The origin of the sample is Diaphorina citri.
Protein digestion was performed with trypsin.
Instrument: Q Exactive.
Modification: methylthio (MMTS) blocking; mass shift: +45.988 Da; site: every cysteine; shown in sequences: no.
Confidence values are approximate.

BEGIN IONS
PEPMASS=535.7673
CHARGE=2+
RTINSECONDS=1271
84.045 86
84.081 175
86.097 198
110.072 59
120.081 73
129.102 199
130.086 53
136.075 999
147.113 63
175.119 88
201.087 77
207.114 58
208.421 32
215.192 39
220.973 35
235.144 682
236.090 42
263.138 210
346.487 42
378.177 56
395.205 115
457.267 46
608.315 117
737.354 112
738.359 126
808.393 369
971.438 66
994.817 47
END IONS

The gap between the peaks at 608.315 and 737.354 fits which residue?
Taking the difference yields 129.039, in agreement with glutamate (E), residue mass 129.043.

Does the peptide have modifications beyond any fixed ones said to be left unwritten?
No modification to report.

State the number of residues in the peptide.
Residue count: 9.

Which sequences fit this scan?
1. VYAENVYGR	99%

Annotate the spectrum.
175.119 = y1 | 395.205 = y3 | 608.315 = y5 | 737.354 = y6 | 808.393 = y7 | 263.138 = b2 | 378.177 = y3-NH3 | 235.144 = a2 | 201.087 = int AE | 84.045 = imm E-H2O | 136.075 = imm Y

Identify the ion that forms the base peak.
For m/z 136.075, the assignment is imm Y: the immonium ion of tyrosine.

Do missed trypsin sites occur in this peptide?
Missed sites: 0.